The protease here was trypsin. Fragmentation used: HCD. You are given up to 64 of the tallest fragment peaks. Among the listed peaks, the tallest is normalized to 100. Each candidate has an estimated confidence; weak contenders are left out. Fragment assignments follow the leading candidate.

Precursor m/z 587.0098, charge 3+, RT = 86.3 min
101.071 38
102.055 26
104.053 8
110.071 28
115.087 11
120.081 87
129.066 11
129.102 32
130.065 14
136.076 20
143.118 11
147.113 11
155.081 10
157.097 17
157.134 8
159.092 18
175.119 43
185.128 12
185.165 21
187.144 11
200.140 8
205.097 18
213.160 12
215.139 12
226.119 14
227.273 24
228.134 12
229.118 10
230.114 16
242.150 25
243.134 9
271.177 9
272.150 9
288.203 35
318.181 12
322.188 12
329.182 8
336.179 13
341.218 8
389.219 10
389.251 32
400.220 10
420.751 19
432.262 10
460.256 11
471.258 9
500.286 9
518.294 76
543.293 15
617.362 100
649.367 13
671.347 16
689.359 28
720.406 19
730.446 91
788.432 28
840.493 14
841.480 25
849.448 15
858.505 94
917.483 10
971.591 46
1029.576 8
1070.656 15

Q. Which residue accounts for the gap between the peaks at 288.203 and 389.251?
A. Delta = 101.048; match: threonine (T) (residue mass 101.048).

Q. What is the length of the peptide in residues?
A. 16 residues.

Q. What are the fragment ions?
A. 175.12 = y1 +R, 288.20 = y2 +L, 389.25 = y3 +T, 518.29 = y4 +E, 617.36 = y5 +V, 730.45 = y6 +L, 858.51 = y7 +Q, 971.59 = y8 +L, 1070.66 = y9 +V, 205.10 = b2 +FG, 318.18 = b3 +L, 389.22 = b4 +A, 460.26 = b5 +A, 689.36 = b7 +TQ, 788.43 = b8 +V, 1029.58 = b10 +LQ, 271.18 = y2-NH3, 500.29 = y4-H2O, 840.49 = y7-H2O, 841.48 = y7-NH3, 420.75 = y7-H2O(2+), 543.29 = b6-H2O, 671.35 = b7-H2O, 432.26 = a5, 157.13 = int(LA-CO), 185.13 = int(LA), 185.17 = int(VL-CO), 187.14 = int(TL-CO), 200.14 = int(QV-CO), 213.16 = int(VL), 215.14 = int(TL), 228.13 = int(QV), 229.12 = int(VE), 230.11 = int(TQ), 242.15 = int(LQ), 329.18 = int(TQV), 341.22 = int(QVL), 400.22 = int(ATQV), 101.07 = immonium Q, 102.06 = immonium E, 120.08 = immonium F

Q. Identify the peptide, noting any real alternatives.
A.
#1 FGLAATQVLQLVETLR	confident

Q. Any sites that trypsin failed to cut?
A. Count: 0.

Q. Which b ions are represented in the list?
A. b2, b3, b4, b5, b7, b8 and b10.

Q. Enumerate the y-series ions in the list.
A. y1, y2, y3, y4, y5, y6, y7, y8 and y9.